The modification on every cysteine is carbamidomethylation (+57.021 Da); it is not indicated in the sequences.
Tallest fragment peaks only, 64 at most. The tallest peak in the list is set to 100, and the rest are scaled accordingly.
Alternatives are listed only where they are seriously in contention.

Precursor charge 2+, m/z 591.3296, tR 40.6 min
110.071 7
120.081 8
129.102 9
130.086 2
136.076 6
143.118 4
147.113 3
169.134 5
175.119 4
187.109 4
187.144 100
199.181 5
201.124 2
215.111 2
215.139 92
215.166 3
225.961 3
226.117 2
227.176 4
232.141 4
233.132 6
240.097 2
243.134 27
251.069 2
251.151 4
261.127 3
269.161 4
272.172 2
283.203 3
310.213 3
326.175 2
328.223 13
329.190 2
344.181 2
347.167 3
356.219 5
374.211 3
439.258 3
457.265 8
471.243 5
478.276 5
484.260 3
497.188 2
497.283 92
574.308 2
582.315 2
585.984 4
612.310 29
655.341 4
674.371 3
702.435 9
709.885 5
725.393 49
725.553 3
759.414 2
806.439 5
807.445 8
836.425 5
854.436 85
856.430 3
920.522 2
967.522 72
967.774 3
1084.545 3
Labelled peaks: y(1) = 175.119, a(2) = 187.144, internal LI-CO = 199.181, b(2) = 215.139, internal PAG = 226.117, internal LI = 227.176, internal IE = 243.134, y(2) = 272.172, b(3)-H2O = 310.213, b(3) = 328.223, y(3) = 329.190, internal LIE = 356.219, b(4)-H2O = 439.258, b(4) = 457.265, internal IELD = 471.243, y(9)++ = 484.260, y(5) = 497.283, y(6) = 612.310, y(7) = 725.393, y(8)-H2O = 836.425, y(8) = 854.436, y(9) = 967.522
Putative peptide: TLIELDPAGPR, 99%
Modifications: none
Molecular formula: C52H88N14O17
Theoretical neutral mass: 1180.6452 Da
Matched intensity: 79%
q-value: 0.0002
Stretches of unproven order: T1-L2, P7-A8

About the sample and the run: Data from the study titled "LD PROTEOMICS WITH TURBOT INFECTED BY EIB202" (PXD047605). The sample was obtained from Scophthalmus maximus. Sample details: material: liver lipid droplets; time: 48 hours post-injection; treatment: PBS injection (control). The protease used was trypsin. Data were collected with HCD fragmentation on Q Exactive HF.